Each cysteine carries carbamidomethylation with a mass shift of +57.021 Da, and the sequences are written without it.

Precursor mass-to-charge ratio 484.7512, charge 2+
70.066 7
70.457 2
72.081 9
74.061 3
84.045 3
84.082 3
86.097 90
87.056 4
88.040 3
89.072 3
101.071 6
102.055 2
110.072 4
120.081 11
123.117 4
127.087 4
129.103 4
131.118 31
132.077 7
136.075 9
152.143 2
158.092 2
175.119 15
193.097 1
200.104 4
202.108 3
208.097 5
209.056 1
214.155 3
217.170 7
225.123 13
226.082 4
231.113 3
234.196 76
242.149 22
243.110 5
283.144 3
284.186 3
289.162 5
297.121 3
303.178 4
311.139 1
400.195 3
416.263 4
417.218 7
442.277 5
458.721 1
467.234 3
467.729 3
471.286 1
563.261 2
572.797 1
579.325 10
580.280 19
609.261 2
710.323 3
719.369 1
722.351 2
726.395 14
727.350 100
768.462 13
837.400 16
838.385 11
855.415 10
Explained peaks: y1 +R (175.119), y2 +N (289.162), y3 +Q (417.218), y4 +Y (580.280), y5 +F (727.350), y6 +Q (855.415), b2 +LQ (242.149), y1-NH3 (158.092), y3-NH3 (400.195), y4-NH3 (563.261), y5-NH3 (710.323), y6-NH3 (838.385), b2-NH3 (225.123), a2 (214.155), int. QN (243.110), int. FY-CO (283.144), int. FY (311.139), imm(Q-NH3) (84.045), imm(L/I) (86.097), imm(N) (87.056), imm(Q) (101.071), imm(F) (120.081), imm(Y) (136.075)
Likeliest peptide: LQFYQNR (prob. 99%)
Formula: C44H65N13O12
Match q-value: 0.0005
Residues whose order the peaks leave open: none

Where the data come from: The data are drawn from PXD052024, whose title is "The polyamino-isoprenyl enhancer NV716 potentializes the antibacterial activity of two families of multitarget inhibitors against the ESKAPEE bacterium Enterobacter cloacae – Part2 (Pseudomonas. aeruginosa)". Biological source: Pseudomonas aeruginosa BWHPSA046. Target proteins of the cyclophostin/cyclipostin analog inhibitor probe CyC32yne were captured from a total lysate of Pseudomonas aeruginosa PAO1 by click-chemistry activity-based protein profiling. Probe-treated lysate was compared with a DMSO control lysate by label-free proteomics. Experimental condition: strain: PAO1; material: total cell lysate; extract: streptavidin enrichment of desthiobiotin-clicked proteins. Digestion of the proteins employed trypsin. What were the spectra measured on? Q Exactive Plus. Fragment peaks have been charge-reduced to 1+ wherever their charge could be determined.